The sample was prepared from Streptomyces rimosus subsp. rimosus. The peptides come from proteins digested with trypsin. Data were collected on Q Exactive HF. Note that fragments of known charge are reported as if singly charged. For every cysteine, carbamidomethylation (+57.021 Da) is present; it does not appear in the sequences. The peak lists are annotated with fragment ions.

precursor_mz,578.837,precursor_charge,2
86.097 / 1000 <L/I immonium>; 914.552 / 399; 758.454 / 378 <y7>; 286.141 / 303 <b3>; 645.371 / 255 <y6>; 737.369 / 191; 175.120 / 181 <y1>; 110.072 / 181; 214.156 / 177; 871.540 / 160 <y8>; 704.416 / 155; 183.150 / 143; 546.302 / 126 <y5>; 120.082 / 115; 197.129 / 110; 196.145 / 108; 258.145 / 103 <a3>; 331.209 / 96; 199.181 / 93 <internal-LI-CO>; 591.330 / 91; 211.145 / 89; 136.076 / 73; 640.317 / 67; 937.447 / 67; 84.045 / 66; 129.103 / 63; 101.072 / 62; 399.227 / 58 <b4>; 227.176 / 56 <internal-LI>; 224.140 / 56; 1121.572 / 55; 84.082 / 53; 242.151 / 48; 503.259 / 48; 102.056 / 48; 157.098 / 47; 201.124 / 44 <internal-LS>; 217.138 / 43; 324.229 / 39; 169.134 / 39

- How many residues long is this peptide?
  Number of residues: 11.

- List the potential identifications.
  1. DGLILVNLSGR	99%